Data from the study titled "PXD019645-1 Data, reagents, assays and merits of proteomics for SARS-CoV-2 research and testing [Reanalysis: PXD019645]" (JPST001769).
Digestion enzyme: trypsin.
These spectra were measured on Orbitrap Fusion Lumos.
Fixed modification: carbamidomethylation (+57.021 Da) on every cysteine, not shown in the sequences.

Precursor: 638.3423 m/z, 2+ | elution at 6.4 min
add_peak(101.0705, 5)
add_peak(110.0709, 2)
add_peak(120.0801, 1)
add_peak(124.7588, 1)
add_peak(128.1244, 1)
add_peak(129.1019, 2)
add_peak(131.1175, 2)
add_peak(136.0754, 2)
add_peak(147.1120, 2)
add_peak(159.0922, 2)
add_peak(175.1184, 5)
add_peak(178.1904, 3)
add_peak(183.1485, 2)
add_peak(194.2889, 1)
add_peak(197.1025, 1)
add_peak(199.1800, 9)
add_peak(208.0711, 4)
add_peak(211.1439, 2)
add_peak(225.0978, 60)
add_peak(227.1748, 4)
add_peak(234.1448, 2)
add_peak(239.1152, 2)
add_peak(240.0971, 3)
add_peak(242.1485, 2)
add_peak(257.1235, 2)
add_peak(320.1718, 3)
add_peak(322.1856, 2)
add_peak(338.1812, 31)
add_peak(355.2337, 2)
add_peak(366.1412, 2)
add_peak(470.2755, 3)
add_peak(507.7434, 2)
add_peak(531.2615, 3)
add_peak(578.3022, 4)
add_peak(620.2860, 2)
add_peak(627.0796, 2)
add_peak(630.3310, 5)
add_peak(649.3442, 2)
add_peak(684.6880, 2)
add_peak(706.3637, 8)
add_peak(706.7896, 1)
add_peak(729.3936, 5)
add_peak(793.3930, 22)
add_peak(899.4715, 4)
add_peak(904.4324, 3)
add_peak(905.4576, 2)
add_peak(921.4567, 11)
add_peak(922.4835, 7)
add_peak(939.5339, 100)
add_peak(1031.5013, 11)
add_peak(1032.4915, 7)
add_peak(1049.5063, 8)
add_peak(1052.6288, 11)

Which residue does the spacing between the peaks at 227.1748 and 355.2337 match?
Delta = 128.0589; match: glutamine (Q) (residue mass 128.0586).

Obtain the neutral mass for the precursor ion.
Neutral mass = 2 × (m/z − 1.00728) = 1274.670 Da.

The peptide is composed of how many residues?
11 residues long.

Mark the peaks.
175.1184 y1 | 322.1856 y2 | 578.3022 y4 | 649.3442 y5 | 706.3637 y6 | 793.3930 y7 | 921.4567 y8 | 1049.5063 y9 | 227.1748 b2 | 355.2337 b3 | 904.4324 y8-NH3 | 1031.5013 y9-H2O | 1032.4915 y9-NH3 | 199.1800 a2 | 257.1235 internal-GAQ | 101.0705 imm(Q) | 120.0801 imm(F)

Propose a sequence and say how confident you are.
1. LLQQSGAQQFR (confidence 99%)

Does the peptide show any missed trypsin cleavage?
No missed sites.